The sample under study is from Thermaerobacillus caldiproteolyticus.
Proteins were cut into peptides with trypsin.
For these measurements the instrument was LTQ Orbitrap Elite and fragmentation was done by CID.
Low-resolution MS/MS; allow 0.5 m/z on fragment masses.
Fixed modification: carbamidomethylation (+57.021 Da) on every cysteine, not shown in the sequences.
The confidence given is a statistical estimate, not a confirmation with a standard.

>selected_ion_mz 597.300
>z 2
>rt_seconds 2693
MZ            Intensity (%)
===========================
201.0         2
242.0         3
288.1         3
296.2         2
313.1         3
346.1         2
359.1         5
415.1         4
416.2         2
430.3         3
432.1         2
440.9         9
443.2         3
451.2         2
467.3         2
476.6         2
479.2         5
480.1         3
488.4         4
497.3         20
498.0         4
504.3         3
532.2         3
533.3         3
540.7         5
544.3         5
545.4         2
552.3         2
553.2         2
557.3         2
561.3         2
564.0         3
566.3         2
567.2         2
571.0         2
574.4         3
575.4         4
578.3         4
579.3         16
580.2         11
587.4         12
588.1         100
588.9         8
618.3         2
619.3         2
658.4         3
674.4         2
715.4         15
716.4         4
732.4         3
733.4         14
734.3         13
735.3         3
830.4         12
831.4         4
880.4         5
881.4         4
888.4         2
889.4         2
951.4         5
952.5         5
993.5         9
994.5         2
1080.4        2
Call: LSYDGNNAAIR 99%
Mods: none | Molecular formula: C50H80N16O18 | Theoretical neutral mass: 1192.5836 Da | Intensity explained: 52% | Backbone bonds with an ion: 9 of 10 | Source protein: Neutral metalloproteinase (HNR31_000623, A0A7V9Z4I5) | Protein's organism: Thermaerobacillus caldiproteolyticus | Observed mass: 1192.585 Da
Peak labels: 288.1: y2; 346.1: b3-H2O; 359.1: y3; 430.3: y4; 451.2: a4; 479.2: b4; 497.3: y9^2; 540.7: y10^2; 544.3: y5; 545.4: y5 iso1; 588.1: precursor-H2O^2; 658.4: y6; 715.4: y7; 716.4: y7 iso1; 830.4: y8; 831.4: y8 iso1; 888.4: b9-H2O; 993.5: y9; 994.5: y9 iso1; 1080.4: y10